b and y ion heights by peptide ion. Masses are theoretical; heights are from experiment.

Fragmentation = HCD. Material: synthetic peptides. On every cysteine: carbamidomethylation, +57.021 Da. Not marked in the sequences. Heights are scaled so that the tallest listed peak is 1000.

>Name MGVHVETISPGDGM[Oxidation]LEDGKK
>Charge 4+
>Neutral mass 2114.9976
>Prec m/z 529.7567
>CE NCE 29
m/z intensità assegnazione
147.113 200 y1
275.208 30 y2
327.157 20 b6^2+
332.229 90 y3
345.195 20 y6^2+
377.681 60 b7^2+
388.185 310 y11^3+
417.196 40 y12^3+
418.713 20 y7^2+
425.197 60 b4
434.223 30 b8^2+
447.256 80 y4
477.739 70 b9^2+
504.737 50 y9^2+
524.265 150 b5
533.248 140 y10^2+
576.299 110 y5
581.774 1000 y11^2+
610.296 40 y17^3+
625.290 480 y12^2+
640.801 40 b13^2+
653.308 100 b6
662.326 140 y19^3+
681.832 30 y13^2+
689.383 90 y6
732.356 20 y14^2+
754.355 390 b7
796.877 20 y15^2+
846.411 20 y16^2+
867.439 100 b8
893.440 60 y8
954.471 60 b9
1065.488 60 y10
1162.541 50 y11
1249.573 20 y12

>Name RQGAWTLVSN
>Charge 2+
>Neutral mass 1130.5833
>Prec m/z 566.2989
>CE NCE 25
m/z intensità assegnazione
133.061 265 y1
220.093 775 y2
319.161 122 y3
350.680 20 b6^2+
407.222 163 b7^2+
413.226 41 b4
456.756 163 b8^2+
500.272 163 b9^2+
599.305 82 b5
700.353 163 b6
813.437 592 b7
912.505 1000 b8
999.537 265 b9

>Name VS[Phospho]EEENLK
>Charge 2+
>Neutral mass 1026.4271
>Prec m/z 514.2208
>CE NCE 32
m/z intensità assegnazione
147.113 350 y1
260.197 250 y2
267.074 150 b2
374.240 490 y3
503.282 570 y4
632.325 1000 y5
761.368 400 y6
928.366 470 y7

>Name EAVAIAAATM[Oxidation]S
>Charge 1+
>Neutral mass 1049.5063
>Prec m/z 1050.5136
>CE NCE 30
m/z intensità assegnazione
201.087 200 b2
253.085 460 y2
300.155 490 b3
354.133 580 y3
371.193 1000 b4
425.170 200 y4
484.277 600 b5
496.207 240 y5
555.314 710 b6
567.244 270 y6
626.351 550 b7
697.388 270 b8

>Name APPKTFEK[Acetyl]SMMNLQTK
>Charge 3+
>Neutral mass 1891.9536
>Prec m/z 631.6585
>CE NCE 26
m/z intensità assegnazione
147.113 30 y1
169.097 130 b2
248.160 40 y2
376.219 30 y3
471.258 20 b8^2+
489.303 30 y4
514.774 30 b9^2+
561.786 20 y9^2+
580.294 20 b10^2+
603.346 100 y5
626.307 20 y10^2+
734.387 170 y6
771.404 20 b7
814.413 30 y13^2+
823.407 60 b14^2+
862.939 1000 y14^2+
865.427 110 y7
911.466 70 y15^2+
941.509 30 b8
952.459 140 y8
1122.565 30 y9
1499.723 20 y12

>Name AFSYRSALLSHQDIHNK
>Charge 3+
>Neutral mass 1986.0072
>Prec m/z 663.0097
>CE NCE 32
m/z intensità assegnazione
147.113 188 y1
219.113 125 b2
261.156 562 y2
398.215 219 y3
446.225 312 y7^2+
489.741 188 y8^2+
511.299 250 y4
617.322 156 b11^2+
626.326 312 y5
681.352 188 b12^2+
681.860 156 y12^2+
738.865 1000 b13^2+
754.384 250 y6
783.378 219 b7
795.407 406 b14^2+
841.442 94 y14^2+
863.937 219 b15^2+
884.958 219 y15^2+
891.443 156 y7
896.462 469 b8
920.958 94 b16^2+
978.475 188 y8
1009.547 344 b9
1096.579 438 b10
1233.637 62 b11

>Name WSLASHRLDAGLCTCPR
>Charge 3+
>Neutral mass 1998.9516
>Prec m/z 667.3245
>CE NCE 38
m/z intensità assegnazione
175.119 270 y1
272.172 240 y2
274.119 240 b2
347.144 30 y5^2+
387.203 30 b3
432.202 140 y3
533.250 300 y4
659.821 150 y11^2+
693.281 450 y5
728.351 250 y12^2+
771.867 590 y13^2+
806.365 100 y6
807.385 810 y14^2+
863.386 250 y7
863.927 670 y15^2+
907.443 1000 y16^2+
934.423 700 y8
1049.450 210 y9
1162.534 220 y10

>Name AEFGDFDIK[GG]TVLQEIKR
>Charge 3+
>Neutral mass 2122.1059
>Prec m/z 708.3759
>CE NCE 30
m/z intensità assegnazione
175.119 130 y1
201.087 690 b2
303.214 50 y2
337.203 20 y5^2+
348.155 50 b3
393.745 60 y6^2+
416.298 70 y3
493.803 20 y8^2+
545.341 110 y4
614.872 140 y9^2+
671.414 220 y10^2+
673.399 180 y5
728.928 210 y11^2+
786.483 270 y6
802.462 330 y12^2+
859.975 250 y13^2+
885.552 110 y7
888.486 900 y14^2+
962.020 1000 y15^2+
986.599 220 y8
1026.542 50 y16^2+
1228.737 120 y9
1341.821 20 y10

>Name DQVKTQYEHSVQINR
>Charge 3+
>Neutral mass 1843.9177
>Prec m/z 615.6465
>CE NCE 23
m/z intensità assegnazione
244.093 1000 b2
427.236 667 y7^2+
530.305 333 y4
565.267 1000 b9^2+
608.783 667 b10^2+
629.373 333 y5
687.842 667 y11^2+
716.405 667 y6
751.889 1000 y12^2+
801.423 667 y13^2+

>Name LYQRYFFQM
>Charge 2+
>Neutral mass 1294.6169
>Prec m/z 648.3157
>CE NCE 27
m/z intensità assegnazione
150.058 210 y1
277.155 140 b2
278.117 250 y2
405.213 30 b3
425.185 70 y3
436.227 80 b6^2+
509.761 110 b7^2+
561.314 140 b4
572.254 10 y4
573.790 90 b8^2+
591.774 20 y8^2+
724.378 180 b5
871.446 840 b6
891.418 120 y6
1018.515 1000 b7
1019.477 810 y7
1146.573 320 b8
1182.540 100 y8

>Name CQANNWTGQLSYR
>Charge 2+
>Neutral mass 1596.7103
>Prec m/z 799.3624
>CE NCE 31
m/z intensità assegnazione
175.119 210 y1
289.096 760 b2
338.182 160 y2
360.134 390 b3
425.214 470 y3
474.177 100 b4
538.298 250 y4
588.219 100 b5
666.357 100 y5
723.378 770 y6
774.299 100 b6
824.426 1000 y7
1010.505 550 y8
1124.548 420 y9
1238.591 620 y10
1309.628 750 y11